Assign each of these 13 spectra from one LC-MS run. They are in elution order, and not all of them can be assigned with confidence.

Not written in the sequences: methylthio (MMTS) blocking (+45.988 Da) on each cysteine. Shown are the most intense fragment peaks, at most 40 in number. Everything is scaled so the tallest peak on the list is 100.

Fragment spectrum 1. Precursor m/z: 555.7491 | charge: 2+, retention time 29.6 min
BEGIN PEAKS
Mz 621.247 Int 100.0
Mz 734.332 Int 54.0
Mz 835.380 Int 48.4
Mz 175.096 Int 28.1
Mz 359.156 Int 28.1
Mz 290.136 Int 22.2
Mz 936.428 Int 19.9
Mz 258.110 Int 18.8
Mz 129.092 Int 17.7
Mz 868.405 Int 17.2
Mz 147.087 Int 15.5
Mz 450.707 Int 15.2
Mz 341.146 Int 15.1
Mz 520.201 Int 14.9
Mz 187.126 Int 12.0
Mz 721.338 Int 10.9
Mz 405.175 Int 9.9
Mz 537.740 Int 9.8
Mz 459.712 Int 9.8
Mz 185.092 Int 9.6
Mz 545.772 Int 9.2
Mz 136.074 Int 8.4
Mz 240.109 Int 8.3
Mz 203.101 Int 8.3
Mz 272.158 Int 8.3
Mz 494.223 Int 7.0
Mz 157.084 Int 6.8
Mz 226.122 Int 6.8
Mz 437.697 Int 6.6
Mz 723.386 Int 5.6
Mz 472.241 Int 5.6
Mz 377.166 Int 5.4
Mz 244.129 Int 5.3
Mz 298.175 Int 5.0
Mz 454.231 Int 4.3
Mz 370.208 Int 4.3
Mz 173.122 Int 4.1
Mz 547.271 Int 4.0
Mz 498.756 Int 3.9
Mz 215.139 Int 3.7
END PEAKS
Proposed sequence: not identified

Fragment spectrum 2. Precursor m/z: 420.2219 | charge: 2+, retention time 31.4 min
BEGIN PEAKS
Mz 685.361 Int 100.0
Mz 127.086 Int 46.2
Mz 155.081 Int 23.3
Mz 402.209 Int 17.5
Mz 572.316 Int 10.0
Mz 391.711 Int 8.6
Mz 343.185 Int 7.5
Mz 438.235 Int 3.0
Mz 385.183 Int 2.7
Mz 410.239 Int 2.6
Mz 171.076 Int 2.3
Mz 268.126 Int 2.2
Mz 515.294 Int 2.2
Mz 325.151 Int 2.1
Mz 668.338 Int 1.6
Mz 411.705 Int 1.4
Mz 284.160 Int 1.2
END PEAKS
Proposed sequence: unassigned

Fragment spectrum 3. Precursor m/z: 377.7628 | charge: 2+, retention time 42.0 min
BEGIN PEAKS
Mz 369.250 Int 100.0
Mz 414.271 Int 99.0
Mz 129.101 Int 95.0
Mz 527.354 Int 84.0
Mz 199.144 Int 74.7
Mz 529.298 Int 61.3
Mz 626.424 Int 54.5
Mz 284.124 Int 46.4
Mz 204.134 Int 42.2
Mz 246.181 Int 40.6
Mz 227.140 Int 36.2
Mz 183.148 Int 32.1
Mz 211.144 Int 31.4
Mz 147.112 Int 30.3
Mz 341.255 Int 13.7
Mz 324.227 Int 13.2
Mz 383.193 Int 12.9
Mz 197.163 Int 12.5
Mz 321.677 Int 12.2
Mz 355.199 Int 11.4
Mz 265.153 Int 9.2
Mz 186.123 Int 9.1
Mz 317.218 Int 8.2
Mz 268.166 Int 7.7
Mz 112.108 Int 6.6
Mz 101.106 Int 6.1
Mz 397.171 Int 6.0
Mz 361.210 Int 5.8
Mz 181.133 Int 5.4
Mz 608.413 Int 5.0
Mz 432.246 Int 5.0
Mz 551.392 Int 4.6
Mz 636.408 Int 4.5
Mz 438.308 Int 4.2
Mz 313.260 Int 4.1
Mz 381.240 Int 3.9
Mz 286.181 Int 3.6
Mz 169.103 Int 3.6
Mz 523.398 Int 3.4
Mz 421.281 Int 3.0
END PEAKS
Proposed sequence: KIPVLGK
ID confidence: 0.40
Other contenders: KIVPLGK (confidence 0.05)
Two adjacent residues could be the other way round.
Explained peaks (first sequence): [(101.11, "a1+"), (129.10, "y1-H2O+"), (147.11, "y1+"), (186.12, "y2-H2O+"), (204.13, "y2+"), (211.14, "b4-NH3++"), (317.22, "y3+"), (369.25, "prec-NH3++"), (421.28, "b4-NH3+"), (438.31, "b4+"), (523.40, "a5+"), (551.39, "b5+"), (608.41, "b6+"), (626.42, "y6+")]

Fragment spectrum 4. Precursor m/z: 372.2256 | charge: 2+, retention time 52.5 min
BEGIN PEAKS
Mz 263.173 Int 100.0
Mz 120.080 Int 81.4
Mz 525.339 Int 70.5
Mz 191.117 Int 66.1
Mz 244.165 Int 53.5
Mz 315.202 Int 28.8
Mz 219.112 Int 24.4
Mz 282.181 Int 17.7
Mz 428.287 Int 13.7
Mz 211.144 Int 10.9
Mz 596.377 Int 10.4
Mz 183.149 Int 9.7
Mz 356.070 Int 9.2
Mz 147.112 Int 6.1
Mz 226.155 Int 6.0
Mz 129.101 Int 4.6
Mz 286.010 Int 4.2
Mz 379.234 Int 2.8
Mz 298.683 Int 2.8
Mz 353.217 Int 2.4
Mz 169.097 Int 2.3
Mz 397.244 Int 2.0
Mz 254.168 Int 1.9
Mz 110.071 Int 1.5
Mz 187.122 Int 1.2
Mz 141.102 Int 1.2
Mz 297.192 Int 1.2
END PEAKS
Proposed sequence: KSVNAPK
ID confidence: 0.45
Explained peaks: [(129.10, "y1-H2O+"), (147.11, "y1+"), (226.16, "y2-H2O+"), (244.17, "y2+"), (297.19, "b3-H2O+"), (315.20, "b3+")]

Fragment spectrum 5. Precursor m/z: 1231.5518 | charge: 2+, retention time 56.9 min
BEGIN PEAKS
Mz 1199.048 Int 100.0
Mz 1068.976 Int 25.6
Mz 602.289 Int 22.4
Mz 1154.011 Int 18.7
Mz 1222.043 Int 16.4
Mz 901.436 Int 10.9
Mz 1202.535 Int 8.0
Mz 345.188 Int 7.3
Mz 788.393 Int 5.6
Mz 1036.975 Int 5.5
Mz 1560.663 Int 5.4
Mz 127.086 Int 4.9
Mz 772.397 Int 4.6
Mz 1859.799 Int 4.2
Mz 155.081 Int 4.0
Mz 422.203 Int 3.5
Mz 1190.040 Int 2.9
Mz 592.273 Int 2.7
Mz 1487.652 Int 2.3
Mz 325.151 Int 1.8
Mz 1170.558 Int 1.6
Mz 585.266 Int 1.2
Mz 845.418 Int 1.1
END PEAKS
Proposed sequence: no reliable match

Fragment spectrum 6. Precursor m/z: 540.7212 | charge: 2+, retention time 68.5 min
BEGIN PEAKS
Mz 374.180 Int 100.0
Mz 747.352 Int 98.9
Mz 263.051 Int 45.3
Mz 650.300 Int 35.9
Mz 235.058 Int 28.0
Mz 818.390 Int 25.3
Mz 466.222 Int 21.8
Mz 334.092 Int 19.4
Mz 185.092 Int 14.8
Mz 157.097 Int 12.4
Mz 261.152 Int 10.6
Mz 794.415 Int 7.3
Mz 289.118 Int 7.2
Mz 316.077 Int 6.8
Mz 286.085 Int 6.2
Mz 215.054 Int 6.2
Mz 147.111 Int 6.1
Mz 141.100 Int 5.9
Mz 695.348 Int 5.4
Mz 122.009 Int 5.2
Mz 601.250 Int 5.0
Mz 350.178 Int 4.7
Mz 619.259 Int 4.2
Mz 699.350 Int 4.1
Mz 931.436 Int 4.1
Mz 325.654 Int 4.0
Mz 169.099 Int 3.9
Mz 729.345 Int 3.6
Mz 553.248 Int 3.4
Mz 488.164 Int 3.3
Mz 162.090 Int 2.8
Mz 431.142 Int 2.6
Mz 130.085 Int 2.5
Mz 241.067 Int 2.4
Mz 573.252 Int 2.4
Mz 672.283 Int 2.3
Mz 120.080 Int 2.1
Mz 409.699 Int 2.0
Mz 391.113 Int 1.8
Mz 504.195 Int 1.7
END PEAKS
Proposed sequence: no reliable match

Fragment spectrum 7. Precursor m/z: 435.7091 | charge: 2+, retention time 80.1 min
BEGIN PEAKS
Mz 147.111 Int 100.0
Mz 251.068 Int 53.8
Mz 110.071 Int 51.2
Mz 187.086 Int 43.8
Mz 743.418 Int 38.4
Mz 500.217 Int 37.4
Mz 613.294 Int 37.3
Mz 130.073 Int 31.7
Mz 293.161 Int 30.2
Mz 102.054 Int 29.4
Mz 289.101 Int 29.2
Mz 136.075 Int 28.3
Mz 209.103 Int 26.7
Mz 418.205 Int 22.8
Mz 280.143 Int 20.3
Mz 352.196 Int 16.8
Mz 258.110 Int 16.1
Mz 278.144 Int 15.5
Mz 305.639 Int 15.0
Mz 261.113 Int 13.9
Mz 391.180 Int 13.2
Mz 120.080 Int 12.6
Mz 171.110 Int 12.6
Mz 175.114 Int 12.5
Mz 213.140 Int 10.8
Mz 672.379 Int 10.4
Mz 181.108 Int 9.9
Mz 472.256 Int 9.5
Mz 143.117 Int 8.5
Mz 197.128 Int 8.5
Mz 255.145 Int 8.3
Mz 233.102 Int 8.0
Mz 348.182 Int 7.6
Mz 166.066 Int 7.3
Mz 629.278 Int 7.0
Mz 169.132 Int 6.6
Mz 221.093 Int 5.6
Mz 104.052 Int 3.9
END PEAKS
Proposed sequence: no confident match

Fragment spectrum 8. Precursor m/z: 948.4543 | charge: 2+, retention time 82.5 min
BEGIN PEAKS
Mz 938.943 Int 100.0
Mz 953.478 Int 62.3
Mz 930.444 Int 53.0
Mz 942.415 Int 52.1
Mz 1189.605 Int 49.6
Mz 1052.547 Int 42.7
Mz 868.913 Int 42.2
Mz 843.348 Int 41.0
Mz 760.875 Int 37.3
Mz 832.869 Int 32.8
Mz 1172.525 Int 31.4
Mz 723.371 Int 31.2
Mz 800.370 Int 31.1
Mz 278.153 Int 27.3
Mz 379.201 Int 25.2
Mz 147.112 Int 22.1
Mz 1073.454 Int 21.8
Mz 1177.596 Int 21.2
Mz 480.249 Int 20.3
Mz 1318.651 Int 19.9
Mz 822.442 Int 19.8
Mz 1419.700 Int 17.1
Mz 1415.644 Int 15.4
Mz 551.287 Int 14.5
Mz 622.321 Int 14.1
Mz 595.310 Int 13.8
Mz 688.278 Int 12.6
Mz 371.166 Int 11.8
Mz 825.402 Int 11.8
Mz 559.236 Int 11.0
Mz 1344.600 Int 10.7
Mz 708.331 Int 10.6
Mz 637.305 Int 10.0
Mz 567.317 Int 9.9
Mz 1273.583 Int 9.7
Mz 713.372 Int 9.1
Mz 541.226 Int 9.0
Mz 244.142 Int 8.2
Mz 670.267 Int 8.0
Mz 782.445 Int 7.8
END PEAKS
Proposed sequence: unidentified

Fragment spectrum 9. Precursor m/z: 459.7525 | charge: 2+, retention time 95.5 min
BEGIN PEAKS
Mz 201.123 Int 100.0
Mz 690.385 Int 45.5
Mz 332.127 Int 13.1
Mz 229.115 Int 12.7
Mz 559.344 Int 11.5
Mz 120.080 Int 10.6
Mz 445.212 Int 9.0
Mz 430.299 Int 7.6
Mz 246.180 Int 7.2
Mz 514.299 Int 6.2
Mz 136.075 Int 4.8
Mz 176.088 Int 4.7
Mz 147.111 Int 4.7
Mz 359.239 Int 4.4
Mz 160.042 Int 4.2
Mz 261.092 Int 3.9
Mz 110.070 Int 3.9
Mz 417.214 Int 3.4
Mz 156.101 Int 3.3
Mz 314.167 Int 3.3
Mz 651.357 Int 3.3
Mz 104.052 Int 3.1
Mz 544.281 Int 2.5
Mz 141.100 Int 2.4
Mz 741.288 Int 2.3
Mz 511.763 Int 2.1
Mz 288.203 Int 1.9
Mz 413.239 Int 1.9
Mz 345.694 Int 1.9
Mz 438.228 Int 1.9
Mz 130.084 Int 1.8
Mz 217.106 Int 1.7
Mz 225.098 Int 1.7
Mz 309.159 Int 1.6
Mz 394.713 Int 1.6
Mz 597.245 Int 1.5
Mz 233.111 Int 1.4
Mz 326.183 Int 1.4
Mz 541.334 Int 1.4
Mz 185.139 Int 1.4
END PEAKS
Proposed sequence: DIMEALVK
ID confidence: 0.80
Explained peaks: [(104.05, "imm. M"), (130.08, "y1-NH3+"), (147.11, "y1+"), (201.12, "a2+"), (229.12, "b2+"), (246.18, "y2+"), (314.17, "internal EAL"), (332.13, "internal MEA"), (345.69, "y6++"), (413.24, "internal EALV"), (430.30, "y4+"), (445.21, "internal IMEA"), (541.33, "y5-H2O+"), (559.34, "y5+"), (690.39, "y6+")]

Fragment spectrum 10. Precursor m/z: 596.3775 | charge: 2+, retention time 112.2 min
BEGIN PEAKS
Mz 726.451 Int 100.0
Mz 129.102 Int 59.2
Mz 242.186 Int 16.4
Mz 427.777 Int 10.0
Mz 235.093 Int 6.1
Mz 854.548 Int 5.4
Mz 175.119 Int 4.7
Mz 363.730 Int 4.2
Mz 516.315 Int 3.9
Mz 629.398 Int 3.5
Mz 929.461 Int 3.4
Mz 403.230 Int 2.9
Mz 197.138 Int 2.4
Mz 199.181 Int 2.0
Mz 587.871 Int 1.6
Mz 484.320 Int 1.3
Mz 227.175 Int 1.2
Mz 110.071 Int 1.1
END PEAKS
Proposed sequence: (pyro)-QILKPLLVER
ID confidence: 0.99
Explained peaks: [(175.12, "y1+"), (199.18, "internal IL-CO"), (227.18, "internal IL"), (242.19, "internal LK"), (363.73, "y6++"), (403.23, "y3+"), (427.78, "y7++"), (484.32, "y8++"), (516.32, "y4+"), (629.40, "y5+"), (726.45, "y6+"), (854.55, "y7+")]

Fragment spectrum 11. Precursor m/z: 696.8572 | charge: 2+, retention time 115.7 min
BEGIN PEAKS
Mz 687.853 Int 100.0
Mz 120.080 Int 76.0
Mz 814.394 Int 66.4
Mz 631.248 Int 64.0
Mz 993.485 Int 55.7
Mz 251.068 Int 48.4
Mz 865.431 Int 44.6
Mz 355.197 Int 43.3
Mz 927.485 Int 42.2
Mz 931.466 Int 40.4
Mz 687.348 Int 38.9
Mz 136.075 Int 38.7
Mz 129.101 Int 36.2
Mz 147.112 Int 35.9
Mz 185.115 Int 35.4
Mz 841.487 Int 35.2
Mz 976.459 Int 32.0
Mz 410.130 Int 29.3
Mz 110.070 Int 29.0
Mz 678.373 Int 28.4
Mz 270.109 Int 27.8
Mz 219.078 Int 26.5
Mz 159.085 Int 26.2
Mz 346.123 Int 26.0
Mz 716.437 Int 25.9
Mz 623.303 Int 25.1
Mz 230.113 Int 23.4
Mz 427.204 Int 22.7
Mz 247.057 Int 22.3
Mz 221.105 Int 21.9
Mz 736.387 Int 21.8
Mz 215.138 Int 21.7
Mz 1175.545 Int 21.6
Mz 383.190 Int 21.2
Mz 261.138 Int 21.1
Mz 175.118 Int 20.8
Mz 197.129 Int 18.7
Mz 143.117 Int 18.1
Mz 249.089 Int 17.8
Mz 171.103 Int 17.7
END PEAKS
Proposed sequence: QTGIQEIEEAFK
ID confidence: 0.95
Explained peaks: [(120.08, "imm. F"), (129.10, "y1-H2O+"), (147.11, "y1+"), (230.11, "b2+"), (270.11, "b3-NH3+"), (383.19, "b4-NH3+"), (623.30, "y5+"), (687.85, "prec-H2O++"), (736.39, "y6+"), (865.43, "y7+"), (976.46, "y8-NH3+"), (993.49, "y8+")]

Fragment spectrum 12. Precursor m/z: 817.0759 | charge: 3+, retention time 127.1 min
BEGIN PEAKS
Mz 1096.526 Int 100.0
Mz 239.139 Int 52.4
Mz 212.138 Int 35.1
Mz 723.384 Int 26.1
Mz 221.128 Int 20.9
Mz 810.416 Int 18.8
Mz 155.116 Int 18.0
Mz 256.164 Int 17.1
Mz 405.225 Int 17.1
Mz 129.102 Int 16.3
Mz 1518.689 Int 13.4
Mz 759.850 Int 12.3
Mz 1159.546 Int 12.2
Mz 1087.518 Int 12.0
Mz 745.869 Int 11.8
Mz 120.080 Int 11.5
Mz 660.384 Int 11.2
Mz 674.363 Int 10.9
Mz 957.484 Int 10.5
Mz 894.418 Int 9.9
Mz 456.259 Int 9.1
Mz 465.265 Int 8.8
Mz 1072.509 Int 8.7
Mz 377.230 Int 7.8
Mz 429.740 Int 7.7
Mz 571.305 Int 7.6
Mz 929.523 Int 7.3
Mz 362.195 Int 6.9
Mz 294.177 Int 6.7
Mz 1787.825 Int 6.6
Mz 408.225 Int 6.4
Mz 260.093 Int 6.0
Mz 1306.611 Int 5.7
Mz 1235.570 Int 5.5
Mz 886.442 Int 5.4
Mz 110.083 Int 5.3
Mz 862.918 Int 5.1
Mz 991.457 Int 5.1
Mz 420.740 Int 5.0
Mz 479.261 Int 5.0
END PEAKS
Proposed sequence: unknown

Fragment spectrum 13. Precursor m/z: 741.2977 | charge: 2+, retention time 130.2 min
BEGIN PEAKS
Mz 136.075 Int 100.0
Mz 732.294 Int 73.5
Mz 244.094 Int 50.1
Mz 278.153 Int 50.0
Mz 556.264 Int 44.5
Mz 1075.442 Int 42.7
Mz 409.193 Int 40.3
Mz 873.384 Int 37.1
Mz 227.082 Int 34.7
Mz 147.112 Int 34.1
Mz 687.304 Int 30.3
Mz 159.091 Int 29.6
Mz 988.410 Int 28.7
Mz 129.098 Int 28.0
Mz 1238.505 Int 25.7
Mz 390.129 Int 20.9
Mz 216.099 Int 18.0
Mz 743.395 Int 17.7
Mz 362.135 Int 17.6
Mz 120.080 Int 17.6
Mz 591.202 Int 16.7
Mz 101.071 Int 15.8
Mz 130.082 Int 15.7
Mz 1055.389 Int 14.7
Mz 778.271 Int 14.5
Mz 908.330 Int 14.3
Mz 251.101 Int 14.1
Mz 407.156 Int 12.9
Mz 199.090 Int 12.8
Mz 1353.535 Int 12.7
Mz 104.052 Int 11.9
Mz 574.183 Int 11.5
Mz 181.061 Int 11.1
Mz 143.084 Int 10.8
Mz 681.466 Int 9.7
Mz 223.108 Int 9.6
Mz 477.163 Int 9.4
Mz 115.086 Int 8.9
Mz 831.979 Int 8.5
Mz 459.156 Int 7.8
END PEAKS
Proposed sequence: unknown

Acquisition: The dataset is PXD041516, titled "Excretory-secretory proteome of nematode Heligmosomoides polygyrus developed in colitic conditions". Taxon: Heligmosomoides polygyrus bakeri. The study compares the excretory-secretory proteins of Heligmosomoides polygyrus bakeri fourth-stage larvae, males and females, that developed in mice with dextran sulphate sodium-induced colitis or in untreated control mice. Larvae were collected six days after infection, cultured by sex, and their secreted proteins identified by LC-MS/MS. Recorded for this sample: material: excretory-secretory products; time: L4 stage (6 days post infection). Proteins were cut into peptides with trypsin. These spectra were measured on LTQ Orbitrap Elite.